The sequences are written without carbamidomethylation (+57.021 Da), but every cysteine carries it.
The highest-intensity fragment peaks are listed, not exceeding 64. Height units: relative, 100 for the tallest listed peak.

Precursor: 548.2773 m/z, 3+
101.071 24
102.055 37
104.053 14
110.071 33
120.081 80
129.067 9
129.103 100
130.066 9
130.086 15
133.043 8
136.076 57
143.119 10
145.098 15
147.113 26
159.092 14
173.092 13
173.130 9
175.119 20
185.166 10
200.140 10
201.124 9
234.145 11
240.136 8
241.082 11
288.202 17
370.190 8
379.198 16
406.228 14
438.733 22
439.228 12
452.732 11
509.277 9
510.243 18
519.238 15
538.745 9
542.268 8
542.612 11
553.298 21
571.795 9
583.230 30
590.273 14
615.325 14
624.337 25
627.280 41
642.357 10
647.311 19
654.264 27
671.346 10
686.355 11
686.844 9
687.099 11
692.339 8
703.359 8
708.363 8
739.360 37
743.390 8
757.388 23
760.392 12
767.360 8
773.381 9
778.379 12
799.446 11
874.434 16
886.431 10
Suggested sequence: RKLEDDFDAFTASK, 99%
Chemical formula: C72H111N19O25 | Theoretical neutral mass: 1641.7999 Da | Precursor mass error: +6.2 ppm | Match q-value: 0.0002 | Neutral mass: 1641.810 Da | Order taken from the database: R1-D5, T11-A12
Peak annotations: 147.113: y1; 234.145: y2; 406.228: y4; 553.298: y5; 624.337: y6; 739.360: y7; 370.190: y7++; 886.431: y8; 642.357: b5; 757.388: b6; 379.198: b6++; 452.732: b7++; 510.243: b8++; 129.103: y1-H2O; 130.086: y1-NH3; 542.268: prec-H2O+++; 102.055: immonium E; 120.081: immonium F

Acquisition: The sample: material: tempeh; extract: SDS lysate, S-Trap tryptic peptides. Digest: trypsin. Data were collected with HCD fragmentation on Orbitrap Exploris 480.